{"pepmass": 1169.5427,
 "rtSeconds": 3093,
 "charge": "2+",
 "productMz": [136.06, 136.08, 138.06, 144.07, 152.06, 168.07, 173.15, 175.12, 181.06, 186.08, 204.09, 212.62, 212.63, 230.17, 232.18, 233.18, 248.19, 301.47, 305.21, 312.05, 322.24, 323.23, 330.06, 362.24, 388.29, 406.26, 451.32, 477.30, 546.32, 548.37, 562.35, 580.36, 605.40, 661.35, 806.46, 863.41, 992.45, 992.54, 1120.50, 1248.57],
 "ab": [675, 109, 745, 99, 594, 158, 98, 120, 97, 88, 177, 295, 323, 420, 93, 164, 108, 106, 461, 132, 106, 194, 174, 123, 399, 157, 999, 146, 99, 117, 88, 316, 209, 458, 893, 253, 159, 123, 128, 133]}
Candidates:
1) [TMTpro]-TAS[Phospho]DSDEQQWPEEK[TMTpro] [probable]
2) [TMTpro]-TASDS[Phospho]DEQQWPEEK[TMTpro] [outside chance]
Too few site-determining ions to place the modification firmly.
PTMs: a TMTpro tag on the N-terminus, phosphorylation on S3 and a TMTpro tag on K14 | Elemental formula: C84[13C]14H151N20[15N]4O39P | Calculated mass: 2337.0659 Da | Mass error: +2.1 ppm | Cleavages seen: 6 of 13 | From protein: Sister chromatid cohesion protein PDS5 homolog B (Pds5b, Q4VA53) | Observed mass: 2337.071 Da
Ions assigned (top candidate): 451.32 y1, 580.36 y2, 806.46 y4, 992.54 y5, 406.26 b1, 477.30 b2, 562.35 y2-18, 546.32 b3-98, 661.35 b4-98, 863.41 b6-98, 992.45 b7-98, 1120.50 b8-98, 1248.57 b9-98, 305.21 tag ion

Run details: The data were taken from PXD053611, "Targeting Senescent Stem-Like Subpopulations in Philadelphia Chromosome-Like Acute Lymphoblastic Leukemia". The biological material was derived from Mus musculus. Sample conditions: run type: fraction series; material: leukemia cells from xenograft; health: CRLF2-rearranged Ph-like B-cell acute lymphoblastic leukemia; treatment: ruxolitinib in vivo; extract: TiO2 phosphopeptide enrichment; mixed channels: ruxolitinib 0, 3, 7, 28, 56 days in two xenograft models; fraction: 9. Cleaved with trypsin. Tandem mass spectra were obtained on Q Exactive HF by means of HCD fragmentation.